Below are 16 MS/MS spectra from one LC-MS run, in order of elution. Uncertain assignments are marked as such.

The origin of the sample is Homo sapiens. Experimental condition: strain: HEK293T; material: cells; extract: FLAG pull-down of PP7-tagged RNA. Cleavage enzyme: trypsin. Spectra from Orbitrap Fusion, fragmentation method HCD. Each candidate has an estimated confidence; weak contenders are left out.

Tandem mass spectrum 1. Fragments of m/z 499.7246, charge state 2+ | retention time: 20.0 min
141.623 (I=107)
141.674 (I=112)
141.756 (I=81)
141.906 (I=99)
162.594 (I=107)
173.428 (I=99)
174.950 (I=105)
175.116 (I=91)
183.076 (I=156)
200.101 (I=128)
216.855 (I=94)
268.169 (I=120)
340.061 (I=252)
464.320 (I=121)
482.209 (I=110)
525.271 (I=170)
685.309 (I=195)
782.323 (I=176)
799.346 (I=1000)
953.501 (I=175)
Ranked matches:
- AQNC[Carbamidomethyl]QESR[Label:13C(6)] (99%)
Elemental formula: C30[13C]6H61N15O16S
Mass error: +0.4 ppm
Bonds covered: 4 of 7
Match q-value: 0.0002
Residues whose order the peaks leave open: A1-Q2, Q5-E6, S7-R8
Peaks accounted for:
* 268.169 = y2
* 525.271 = y4
* 685.309 = y5
* 799.346 = y6
* 200.101 = b2
* 782.323 = y6-NH3
* 183.076 = b2-NH3

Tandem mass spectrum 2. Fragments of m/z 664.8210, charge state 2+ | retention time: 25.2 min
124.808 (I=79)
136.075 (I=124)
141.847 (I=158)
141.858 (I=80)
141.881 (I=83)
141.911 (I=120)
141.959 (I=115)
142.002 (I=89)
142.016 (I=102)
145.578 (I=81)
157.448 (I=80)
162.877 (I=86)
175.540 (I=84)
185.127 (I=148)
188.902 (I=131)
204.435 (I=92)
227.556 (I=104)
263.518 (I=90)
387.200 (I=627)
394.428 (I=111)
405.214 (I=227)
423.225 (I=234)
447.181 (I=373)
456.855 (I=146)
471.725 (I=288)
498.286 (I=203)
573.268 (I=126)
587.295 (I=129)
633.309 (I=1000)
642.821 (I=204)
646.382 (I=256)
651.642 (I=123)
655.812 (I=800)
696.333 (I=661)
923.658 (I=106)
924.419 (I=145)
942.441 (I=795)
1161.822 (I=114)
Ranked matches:
- YGR[Label:13C(6)15N(4)]PPDSHHSR[Label:13C(6)15N(4)] (35%)
- something else (65%)
Peaks accounted for:
* 185.127 = y1
* 633.309 = y5
* 942.441 = y8
* 471.725 = y8^2
* 387.200 = b3
* 696.333 = b6
* 655.812 = p-H2O^2
* 136.075 = imm Y

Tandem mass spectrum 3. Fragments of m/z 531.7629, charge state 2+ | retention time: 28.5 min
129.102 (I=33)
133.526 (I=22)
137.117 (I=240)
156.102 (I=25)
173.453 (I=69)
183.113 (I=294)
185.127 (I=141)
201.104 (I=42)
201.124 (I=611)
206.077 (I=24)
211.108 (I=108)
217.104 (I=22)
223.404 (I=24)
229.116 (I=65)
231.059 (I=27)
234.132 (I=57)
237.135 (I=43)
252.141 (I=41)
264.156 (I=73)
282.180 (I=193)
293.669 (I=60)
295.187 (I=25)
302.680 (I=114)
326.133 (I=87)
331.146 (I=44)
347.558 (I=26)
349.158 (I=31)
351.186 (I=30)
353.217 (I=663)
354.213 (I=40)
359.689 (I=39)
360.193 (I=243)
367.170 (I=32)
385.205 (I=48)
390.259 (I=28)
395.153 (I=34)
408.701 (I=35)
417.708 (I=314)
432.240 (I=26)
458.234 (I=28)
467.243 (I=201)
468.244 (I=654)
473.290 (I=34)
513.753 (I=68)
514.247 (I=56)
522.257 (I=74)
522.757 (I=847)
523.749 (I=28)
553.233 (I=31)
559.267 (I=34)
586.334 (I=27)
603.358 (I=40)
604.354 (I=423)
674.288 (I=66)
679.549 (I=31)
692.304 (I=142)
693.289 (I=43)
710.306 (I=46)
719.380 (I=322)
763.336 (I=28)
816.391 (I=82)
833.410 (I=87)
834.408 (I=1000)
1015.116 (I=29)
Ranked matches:
- EVDDK[Label:13C(6)15N(2)]DAPR[Label:13C(6)15N(4)] (99%)
Elemental formula: C30[13C]12H69N7[15N]6O18
Mass error: +0.4 ppm
Bonds covered: 8 of 8
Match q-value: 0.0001
Residues whose order the peaks leave open: none
Peaks accounted for:
* 185.127 = y1
* 282.180 = y2
* 353.217 = y3
* 468.244 = y4
* 604.354 = y5
* 302.680 = y5^2
* 719.380 = y6
* 360.193 = y6^2
* 834.408 = y7
* 417.708 = y7^2
* 467.243 = y8^2
* 229.116 = b2
* 710.306 = b6
* 351.186 = y6-H2O^2
* 816.391 = y7-H2O
* 408.701 = y7-H2O^2
* 458.234 = y8-H2O^2
* 211.108 = b2-H2O
* 326.133 = b3-H2O
* 692.304 = b6-H2O
* 763.336 = b7-H2O
* 201.124 = a2
* 522.757 = p-H2O^2
* 367.170 = int(DDK[Label:13C(6)15N(2)])

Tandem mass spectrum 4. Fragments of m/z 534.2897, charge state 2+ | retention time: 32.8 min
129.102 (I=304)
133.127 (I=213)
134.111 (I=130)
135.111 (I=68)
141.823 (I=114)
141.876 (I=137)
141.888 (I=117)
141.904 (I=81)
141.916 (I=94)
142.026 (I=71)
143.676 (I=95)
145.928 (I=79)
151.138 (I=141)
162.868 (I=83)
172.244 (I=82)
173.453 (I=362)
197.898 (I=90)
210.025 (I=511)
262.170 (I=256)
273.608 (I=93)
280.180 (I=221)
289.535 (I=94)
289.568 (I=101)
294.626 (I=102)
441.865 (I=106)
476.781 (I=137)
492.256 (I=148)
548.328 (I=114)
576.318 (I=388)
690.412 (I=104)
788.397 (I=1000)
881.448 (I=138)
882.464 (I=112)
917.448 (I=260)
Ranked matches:
- DR[Label:13C(6)]NLAPDEK[Label:2H(4)] (99%)
Elemental formula: C37[13C]6H68[2H]4N14O17
Mass error: -0.4 ppm
Bonds covered: 3 of 8
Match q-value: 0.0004
Residues whose order the peaks leave open: D1-A5, P6-D7
Peaks accounted for:
* 151.138 = y1
* 280.180 = y2
* 492.256 = y4
* 576.318 = b5
* 788.397 = b7
* 917.448 = b8
* 133.127 = y1-H2O
* 134.111 = y1-NH3
* 262.170 = y2-H2O

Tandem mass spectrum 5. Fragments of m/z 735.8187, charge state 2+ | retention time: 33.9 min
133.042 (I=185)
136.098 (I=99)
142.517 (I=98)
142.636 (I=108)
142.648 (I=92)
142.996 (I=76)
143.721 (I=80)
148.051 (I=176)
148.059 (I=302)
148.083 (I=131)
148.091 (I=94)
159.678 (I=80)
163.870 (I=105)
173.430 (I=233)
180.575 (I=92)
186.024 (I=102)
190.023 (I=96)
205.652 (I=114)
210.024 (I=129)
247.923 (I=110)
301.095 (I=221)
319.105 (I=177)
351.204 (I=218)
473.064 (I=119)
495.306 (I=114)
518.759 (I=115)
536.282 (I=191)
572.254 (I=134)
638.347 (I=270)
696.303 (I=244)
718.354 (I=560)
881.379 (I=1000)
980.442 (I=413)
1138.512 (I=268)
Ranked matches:
- ATC[Carbamidomethyl]GTVGDDNEEAK[Label:2H(4)] (60%)
- something else (40%)
Peaks accounted for:
* 881.379 = y8
* 980.442 = y9
* 1138.512 = y11
* 572.254 = b6-H2O
* 301.095 = int(TC[Carbamidomethyl]G-H2O)
* 319.105 = int(TC[Carbamidomethyl]G)
* 133.042 = imm C(cam)

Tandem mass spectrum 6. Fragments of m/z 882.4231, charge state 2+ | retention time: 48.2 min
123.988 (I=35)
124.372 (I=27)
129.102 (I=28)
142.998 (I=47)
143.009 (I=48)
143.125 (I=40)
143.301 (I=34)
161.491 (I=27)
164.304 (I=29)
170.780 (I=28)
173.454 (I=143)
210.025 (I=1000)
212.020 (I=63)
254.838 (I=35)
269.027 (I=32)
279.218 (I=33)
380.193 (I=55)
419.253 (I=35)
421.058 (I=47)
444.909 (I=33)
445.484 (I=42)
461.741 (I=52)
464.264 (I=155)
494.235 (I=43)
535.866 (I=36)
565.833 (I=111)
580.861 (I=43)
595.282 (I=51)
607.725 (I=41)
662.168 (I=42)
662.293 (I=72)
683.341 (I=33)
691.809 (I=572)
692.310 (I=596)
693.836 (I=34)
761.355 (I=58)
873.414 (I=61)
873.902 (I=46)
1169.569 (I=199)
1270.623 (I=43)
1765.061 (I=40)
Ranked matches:
- ELHNTPYGTASEPSEK[Label:2H(4)] (80%)
- something else (20%)
Peaks accounted for:
* 464.264 = y4
* 1169.569 = y11
* 1270.623 = y12
* 761.355 = y14^2
* 380.193 = b3
* 494.235 = b4
* 595.282 = b5
* 873.414 = p-H2O^2
* 873.902 = p-NH3^2

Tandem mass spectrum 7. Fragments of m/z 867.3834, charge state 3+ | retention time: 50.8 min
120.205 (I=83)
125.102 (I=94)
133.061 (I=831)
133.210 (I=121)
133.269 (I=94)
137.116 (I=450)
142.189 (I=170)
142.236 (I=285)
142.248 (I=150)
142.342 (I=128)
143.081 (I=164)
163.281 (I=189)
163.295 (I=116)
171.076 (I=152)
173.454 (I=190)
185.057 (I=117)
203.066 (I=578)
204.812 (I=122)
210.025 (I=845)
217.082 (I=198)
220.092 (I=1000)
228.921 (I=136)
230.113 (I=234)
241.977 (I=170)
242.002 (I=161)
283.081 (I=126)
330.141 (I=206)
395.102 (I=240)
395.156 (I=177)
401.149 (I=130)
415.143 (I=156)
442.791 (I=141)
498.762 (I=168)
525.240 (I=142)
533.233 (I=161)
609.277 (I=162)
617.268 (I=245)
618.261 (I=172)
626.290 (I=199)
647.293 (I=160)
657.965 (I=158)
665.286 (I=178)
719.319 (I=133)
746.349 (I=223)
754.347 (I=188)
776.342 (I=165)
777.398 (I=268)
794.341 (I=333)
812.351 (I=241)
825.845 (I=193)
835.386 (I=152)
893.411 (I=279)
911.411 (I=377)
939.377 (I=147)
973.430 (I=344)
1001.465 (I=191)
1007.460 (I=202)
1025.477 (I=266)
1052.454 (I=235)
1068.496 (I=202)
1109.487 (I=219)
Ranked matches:
- ESDTK[Label:13C(6)15N(2)]NEVNGTSEDIK[Label:13C(6)15N(2)]SEGDTQSN (90%)
Elemental formula: C88[13C]12H162N26[15N]4O50
Mass error: -2.2 ppm
Bonds covered: 6 of 23
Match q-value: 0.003
Residues whose order the peaks leave open: E1-S2, D3-E7, N9-I15, K16-Q22
Peaks accounted for:
* 133.061 = y1
* 220.092 = y2
* 973.430 = y9
* 217.082 = b2
* 812.351 = b7
* 911.411 = b8
* 203.066 = y2-NH3
* 330.141 = y3-H2O
* 1068.496 = y10-H2O
* 415.143 = b4-H2O
* 794.341 = b7-H2O
* 893.411 = b8-H2O
* 533.233 = b10-NH3^2

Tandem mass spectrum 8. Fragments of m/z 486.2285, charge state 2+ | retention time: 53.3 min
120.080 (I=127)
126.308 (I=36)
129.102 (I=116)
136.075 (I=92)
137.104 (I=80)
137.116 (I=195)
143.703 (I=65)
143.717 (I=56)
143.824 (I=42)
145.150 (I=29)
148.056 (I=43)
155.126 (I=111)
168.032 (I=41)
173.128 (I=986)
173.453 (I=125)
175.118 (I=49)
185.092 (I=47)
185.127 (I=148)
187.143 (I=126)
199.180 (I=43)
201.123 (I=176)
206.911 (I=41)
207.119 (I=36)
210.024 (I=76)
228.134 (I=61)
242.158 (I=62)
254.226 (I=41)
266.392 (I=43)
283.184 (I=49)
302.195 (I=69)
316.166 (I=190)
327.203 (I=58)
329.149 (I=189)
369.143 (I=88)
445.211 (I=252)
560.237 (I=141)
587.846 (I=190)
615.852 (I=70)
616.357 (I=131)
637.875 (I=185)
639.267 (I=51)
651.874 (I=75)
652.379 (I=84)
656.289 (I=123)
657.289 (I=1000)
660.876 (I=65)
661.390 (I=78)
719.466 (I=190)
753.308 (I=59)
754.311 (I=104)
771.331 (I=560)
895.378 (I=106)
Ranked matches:
- SLNPDEMR[Label:13C(6)15N(4)] (99%)
Elemental formula: C32[13C]6H64N8[15N]4O15S
Mass error: +0.7 ppm
Bonds covered: 6 of 7
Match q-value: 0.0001
Residues whose order the peaks leave open: S1-L2
Peaks accounted for:
* 185.127 = y1
* 316.166 = y2
* 445.211 = y3
* 560.237 = y4
* 657.289 = y5
* 329.149 = y5^2
* 771.331 = y6
* 201.123 = b2
* 656.289 = b6
* 754.311 = y6-NH3
* 639.267 = b6-NH3
* 173.128 = a2
* 228.134 = int(LN)

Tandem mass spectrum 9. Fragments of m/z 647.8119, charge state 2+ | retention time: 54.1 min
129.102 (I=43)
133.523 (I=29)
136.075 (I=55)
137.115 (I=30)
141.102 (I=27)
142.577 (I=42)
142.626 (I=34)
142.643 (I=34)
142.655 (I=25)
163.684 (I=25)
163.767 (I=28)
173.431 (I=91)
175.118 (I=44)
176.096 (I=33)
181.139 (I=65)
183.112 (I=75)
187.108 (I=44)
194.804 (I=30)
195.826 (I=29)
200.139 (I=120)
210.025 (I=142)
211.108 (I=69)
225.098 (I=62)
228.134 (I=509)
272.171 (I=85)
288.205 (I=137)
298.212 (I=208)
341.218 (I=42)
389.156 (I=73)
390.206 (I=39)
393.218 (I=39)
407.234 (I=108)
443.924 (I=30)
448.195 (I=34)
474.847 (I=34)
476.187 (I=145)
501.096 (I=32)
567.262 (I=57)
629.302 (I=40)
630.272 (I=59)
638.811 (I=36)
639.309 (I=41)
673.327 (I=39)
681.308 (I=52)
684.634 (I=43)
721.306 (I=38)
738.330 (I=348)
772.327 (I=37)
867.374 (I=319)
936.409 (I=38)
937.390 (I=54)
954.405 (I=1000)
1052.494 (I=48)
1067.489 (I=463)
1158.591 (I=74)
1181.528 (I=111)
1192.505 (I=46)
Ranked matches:
- INISEGNC[Carbamidomethyl]PER[Label:13C(6)] (99%)
Elemental formula: C45[13C]6H85N17O20S
Mass error: +1.1 ppm
Bonds covered: 9 of 10
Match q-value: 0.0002
Residues whose order the peaks leave open: P9-E10
Peaks accounted for:
* 181.139 = y1
* 407.234 = y3
* 567.262 = y4
* 681.308 = y5
* 738.330 = y6
* 867.374 = y7
* 954.405 = y8
* 1067.489 = y9
* 1181.528 = y10
* 228.134 = b2
* 341.218 = b3
* 390.206 = y3-NH3
* 721.306 = y6-NH3
* 211.108 = b2-NH3
* 200.139 = a2
* 638.811 = p-H2O^2
* 639.309 = p-H2O^2+i

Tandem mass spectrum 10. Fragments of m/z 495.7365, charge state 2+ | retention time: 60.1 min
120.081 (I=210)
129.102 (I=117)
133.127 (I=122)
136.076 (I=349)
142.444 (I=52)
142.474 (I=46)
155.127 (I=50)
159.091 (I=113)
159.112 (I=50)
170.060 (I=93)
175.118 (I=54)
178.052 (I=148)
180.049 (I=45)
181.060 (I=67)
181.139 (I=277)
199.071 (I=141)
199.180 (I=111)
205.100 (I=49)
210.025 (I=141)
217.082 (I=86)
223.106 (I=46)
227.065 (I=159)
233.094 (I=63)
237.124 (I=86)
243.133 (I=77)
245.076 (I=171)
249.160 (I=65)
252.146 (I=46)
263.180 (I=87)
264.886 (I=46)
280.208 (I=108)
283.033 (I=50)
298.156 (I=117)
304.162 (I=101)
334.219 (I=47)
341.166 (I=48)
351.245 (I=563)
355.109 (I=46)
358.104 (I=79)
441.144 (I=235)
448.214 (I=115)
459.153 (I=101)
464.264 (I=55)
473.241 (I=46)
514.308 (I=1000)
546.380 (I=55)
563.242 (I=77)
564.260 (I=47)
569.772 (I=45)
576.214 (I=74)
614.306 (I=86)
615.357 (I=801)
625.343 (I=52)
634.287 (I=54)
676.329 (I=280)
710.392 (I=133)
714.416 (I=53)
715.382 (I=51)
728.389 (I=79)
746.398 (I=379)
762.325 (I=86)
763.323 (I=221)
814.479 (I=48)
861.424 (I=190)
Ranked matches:
- EDMTYAVR[Label:13C(6)] (99%)
Elemental formula: C35[13C]6H65N11O15S
Mass error: +0.1 ppm
Bonds covered: 7 of 7
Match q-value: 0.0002
Residues whose order the peaks leave open: none
Peaks accounted for:
* 181.139 = y1
* 280.208 = y2
* 351.245 = y3
* 514.308 = y4
* 615.357 = y5
* 746.398 = y6
* 861.424 = y7
* 245.076 = b2
* 263.180 = y2-NH3
* 334.219 = y3-NH3
* 728.389 = y6-H2O
* 227.065 = b2-H2O
* 358.104 = b3-H2O
* 459.153 = b4-H2O
* 217.082 = a2
* 205.100 = int(MT-CO)
* 233.094 = int(MT)
* 136.076 = imm Y

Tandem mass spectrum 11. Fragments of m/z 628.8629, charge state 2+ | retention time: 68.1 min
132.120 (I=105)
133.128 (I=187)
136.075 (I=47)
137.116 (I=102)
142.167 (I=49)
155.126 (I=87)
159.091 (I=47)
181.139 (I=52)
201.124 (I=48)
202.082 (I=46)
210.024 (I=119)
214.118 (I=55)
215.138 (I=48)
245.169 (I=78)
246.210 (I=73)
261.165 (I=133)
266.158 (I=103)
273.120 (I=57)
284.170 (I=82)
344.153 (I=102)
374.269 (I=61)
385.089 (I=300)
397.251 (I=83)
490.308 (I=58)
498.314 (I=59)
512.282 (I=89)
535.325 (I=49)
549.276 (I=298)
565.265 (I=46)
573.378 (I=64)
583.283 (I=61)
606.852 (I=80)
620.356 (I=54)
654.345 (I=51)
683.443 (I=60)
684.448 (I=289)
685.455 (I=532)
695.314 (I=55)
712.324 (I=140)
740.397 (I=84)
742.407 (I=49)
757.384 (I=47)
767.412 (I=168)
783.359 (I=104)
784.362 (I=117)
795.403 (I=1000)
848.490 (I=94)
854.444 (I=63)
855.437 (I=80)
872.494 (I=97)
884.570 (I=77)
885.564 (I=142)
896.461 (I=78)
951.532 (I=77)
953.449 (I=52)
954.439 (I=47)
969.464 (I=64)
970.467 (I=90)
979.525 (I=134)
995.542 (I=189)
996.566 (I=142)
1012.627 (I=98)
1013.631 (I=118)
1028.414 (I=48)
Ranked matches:
- VR[Label:13C(6)]VELSTGMPR[Label:13C(6)] (90%)
Elemental formula: C40[13C]12H93N17O16S
Mass error: +0.2 ppm
Bonds covered: 7 of 10
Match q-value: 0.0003
Residues whose order the peaks leave open: V1-R2, S6-G8
Peaks accounted for:
* 181.139 = y1
* 654.345 = y6
* 767.412 = y7
* 896.461 = y8
* 995.542 = y9
* 490.308 = b4
* 848.490 = b8
* 979.525 = b9
* 261.165 = y2-NH3
* 245.169 = b2-NH3
* 620.356 = p-NH3^2

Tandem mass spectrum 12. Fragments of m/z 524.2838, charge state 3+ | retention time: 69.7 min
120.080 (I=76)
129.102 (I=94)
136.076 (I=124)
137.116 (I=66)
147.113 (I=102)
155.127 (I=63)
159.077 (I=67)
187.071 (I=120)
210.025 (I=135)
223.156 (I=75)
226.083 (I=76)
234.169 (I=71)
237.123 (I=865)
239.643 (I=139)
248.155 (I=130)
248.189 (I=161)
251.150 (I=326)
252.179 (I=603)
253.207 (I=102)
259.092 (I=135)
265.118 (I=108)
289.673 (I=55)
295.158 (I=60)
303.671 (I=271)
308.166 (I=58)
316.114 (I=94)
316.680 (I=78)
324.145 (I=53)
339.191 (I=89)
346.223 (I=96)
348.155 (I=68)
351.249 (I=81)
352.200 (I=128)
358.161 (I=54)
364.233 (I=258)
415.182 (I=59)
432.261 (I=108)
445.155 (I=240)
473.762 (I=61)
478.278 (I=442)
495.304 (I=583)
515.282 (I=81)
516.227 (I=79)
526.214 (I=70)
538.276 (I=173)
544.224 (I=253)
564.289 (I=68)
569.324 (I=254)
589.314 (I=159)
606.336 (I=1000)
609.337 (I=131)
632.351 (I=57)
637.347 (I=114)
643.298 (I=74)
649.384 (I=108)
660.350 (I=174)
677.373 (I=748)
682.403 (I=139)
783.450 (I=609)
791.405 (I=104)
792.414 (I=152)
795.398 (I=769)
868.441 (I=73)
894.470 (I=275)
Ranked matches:
- HLLNQAVGEEEVPK[Label:13C(6)15N(2)] (99%)
Elemental formula: C62[13C]6H111N17[15N]2O23
Mass error: +3.4 ppm
Bonds covered: 10 of 13
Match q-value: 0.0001
Residues whose order the peaks leave open: H1-L2, G8-E9
Peaks accounted for:
* 155.127 = y1
* 252.179 = y2
* 351.249 = y3
* 609.337 = y5
* 795.398 = y7
* 894.470 = y8
* 251.150 = b2
* 364.233 = b3
* 478.278 = b4
* 239.643 = b4^2
* 606.336 = b5
* 303.671 = b5^2
* 677.373 = b6
* 339.191 = b6^2
* 137.116 = y1-H2O
* 234.169 = y2-H2O
* 538.276 = y10-H2O^2
* 346.223 = b3-H2O
* 589.314 = b5-NH3
* 295.158 = b5-NH3^2
* 660.350 = b6-NH3
* 223.156 = a2
* 159.077 = int(GE-CO)
* 187.071 = int(GE)
* 259.092 = int(EE)
* 316.114 = int(GEE)
* 358.161 = int(EEV)
* 415.182 = int(VGEE)
* 445.155 = int(GEEE)

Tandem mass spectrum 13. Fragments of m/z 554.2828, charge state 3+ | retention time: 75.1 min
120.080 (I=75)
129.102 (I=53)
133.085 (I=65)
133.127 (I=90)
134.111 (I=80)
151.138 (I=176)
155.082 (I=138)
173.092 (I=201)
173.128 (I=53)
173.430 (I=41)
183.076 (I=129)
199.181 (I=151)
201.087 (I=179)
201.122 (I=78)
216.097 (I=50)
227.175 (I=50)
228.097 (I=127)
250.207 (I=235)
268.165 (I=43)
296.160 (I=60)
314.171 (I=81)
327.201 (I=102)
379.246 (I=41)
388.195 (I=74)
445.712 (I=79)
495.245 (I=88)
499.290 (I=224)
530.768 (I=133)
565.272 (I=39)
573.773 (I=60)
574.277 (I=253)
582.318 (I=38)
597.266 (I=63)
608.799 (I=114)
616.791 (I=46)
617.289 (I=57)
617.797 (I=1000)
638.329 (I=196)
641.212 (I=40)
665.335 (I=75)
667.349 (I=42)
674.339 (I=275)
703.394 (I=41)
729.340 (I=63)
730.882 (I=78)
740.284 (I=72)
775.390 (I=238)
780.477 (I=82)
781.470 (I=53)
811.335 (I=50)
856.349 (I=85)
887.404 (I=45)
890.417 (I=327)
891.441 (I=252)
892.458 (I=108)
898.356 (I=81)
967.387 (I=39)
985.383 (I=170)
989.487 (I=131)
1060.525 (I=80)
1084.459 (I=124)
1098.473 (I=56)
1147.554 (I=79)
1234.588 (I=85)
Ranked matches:
- EALLSSAVDHGSDEVK[Label:2H(4)] (99%)
Elemental formula: C69H109[2H]4N19O28
Mass error: +0.7 ppm
Bonds covered: 12 of 15
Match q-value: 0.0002
Residues whose order the peaks leave open: E1-A2, G11-D13
Peaks accounted for:
* 151.138 = y1
* 250.207 = y2
* 379.246 = y3
* 638.329 = y6
* 775.390 = y7
* 388.195 = y7^2
* 890.417 = y8
* 445.712 = y8^2
* 989.487 = y9
* 495.245 = y9^2
* 1060.525 = y10
* 530.768 = y10^2
* 1147.554 = y11
* 574.277 = y11^2
* 1234.588 = y12
* 617.797 = y12^2
* 674.339 = y13^2
* 730.882 = y14^2
* 201.087 = b2
* 314.171 = b3
* 133.127 = y1-H2O
* 134.111 = y1-NH3
* 565.272 = y11-H2O^2
* 665.335 = y13-H2O^2
* 183.076 = b2-H2O
* 296.160 = b3-H2O
* 173.092 = a2
* 173.128 = int(LS-CO)
* 199.181 = int(LL-CO)
* 201.122 = int(LS)
* 227.175 = int(LL)

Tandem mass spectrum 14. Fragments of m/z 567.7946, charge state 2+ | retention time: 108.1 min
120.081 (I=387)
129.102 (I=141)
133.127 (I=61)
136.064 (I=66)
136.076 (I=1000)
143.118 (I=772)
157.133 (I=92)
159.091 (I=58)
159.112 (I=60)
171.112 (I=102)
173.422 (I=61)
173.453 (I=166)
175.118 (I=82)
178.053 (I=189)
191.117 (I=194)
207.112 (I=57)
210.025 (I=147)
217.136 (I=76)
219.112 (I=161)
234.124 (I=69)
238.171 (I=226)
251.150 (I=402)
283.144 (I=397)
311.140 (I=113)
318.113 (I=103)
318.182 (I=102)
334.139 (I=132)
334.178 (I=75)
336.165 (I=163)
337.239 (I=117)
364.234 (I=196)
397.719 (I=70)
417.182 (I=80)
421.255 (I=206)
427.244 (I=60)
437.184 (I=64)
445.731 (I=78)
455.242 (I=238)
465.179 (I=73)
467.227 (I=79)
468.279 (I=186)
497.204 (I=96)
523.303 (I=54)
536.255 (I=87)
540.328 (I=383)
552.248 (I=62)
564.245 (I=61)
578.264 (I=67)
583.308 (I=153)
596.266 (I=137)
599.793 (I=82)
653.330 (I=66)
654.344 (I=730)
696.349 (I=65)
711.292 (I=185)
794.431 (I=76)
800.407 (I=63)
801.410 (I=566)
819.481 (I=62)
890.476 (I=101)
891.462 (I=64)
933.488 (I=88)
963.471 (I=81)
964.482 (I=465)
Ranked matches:
- GIYFADMVSK[Label:2H(4)] (99%)
Elemental formula: C52H75[2H]4N11O15S
Mass error: +1.5 ppm
Bonds covered: 7 of 9
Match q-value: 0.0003
Residues whose order the peaks leave open: G1-I2, S9-K10
Peaks accounted for:
* 238.171 = y2
* 337.239 = y3
* 468.279 = y4
* 583.308 = y5
* 654.344 = y6
* 801.410 = y7
* 964.482 = y8
* 171.112 = b2
* 334.178 = b3
* 133.127 = y1-H2O
* 143.118 = a2
* 191.117 = int(FA-CO)
* 219.112 = int(FA)
* 283.144 = int(YF-CO)
* 311.140 = int(YF)
* 318.113 = int(ADM)
* 334.139 = int(FAD)
* 417.182 = int(ADMV)
* 465.179 = int(FADM)
* 497.204 = int(YFAD)
* 120.081 = imm F
* 136.076 = imm Y

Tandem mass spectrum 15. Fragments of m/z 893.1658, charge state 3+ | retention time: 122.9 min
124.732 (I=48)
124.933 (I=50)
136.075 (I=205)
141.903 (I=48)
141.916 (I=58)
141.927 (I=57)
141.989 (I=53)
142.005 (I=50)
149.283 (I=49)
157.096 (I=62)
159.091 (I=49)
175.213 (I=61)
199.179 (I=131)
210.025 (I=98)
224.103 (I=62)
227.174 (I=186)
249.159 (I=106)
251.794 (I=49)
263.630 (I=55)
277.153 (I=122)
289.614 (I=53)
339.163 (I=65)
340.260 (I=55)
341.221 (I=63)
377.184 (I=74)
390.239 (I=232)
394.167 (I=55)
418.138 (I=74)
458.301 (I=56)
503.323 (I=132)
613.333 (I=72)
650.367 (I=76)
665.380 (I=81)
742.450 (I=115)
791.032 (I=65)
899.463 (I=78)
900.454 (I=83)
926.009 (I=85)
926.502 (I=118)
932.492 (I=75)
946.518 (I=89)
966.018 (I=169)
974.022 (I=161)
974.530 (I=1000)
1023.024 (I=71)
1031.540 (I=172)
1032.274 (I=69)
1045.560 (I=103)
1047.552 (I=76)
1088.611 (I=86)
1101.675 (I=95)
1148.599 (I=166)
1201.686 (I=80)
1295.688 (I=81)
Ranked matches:
- LLYILNPPETQVEK[Label:2H(4)]EQITGQIDK[Label:2H(4)] (90%)
Elemental formula: C120H189[2H]8N29O39
Mass error: -2.6 ppm
Bonds covered: 7 of 22
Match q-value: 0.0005
Residues whose order the peaks leave open: P8-I17, T18-K23
Peaks accounted for:
* 665.380 = y6
* 926.009 = y16^2
* 974.530 = y17^2
* 1031.540 = y18^2
* 227.174 = b2
* 390.239 = b3
* 503.323 = b4
* 966.018 = y17-NH3^2
* 1023.024 = y18-NH3^2
* 199.179 = a2
* 249.159 = int(LY-CO)
* 277.153 = int(LY)
* 341.221 = int(ILN)
* 136.075 = imm Y

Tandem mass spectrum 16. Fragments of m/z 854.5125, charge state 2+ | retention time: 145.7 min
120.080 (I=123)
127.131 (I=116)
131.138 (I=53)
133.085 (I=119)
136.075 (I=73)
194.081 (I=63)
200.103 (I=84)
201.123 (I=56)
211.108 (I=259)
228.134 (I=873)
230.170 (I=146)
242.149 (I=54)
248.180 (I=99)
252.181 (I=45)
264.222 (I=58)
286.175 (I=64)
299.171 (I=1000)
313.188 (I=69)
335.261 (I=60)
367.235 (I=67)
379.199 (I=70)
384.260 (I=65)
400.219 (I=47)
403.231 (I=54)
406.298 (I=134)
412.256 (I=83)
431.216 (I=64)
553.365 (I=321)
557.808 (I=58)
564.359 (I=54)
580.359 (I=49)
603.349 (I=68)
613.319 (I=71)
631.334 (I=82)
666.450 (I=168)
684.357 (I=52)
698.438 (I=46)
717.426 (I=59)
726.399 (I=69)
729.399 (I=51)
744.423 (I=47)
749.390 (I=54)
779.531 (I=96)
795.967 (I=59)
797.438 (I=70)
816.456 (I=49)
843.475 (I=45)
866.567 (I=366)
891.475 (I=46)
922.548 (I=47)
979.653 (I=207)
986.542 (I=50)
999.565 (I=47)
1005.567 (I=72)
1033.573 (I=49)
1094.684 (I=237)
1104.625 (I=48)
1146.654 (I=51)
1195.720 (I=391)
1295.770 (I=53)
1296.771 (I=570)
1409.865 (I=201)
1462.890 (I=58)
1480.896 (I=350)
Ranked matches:
- VQALTTDISLIFAALK[Label:2H(4)] (99%)
Elemental formula: C79H130[2H]4N18O23
Mass error: -0.9 ppm
Bonds covered: 13 of 15
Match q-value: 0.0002
Residues whose order the peaks leave open: V1-Q2, L15-K16
Peaks accounted for:
* 264.222 = y2
* 335.261 = y3
* 406.298 = y4
* 553.365 = y5
* 666.450 = y6
* 779.531 = y7
* 866.567 = y8
* 979.653 = y9
* 1094.684 = y10
* 1195.720 = y11
* 1296.771 = y12
* 1409.865 = y13
* 1480.896 = y14
* 228.134 = b2
* 299.171 = b3
* 412.256 = b4
* 1462.890 = y14-H2O
* 795.967 = y15-H2O^2
* 211.108 = b2-NH3
* 384.260 = a4
* 200.103 = int(QA)
* 201.123 = int(IS)
* 286.175 = int(ALT)
* 313.188 = int(QAL)
* 431.216 = int(LTTD)
* 120.080 = imm F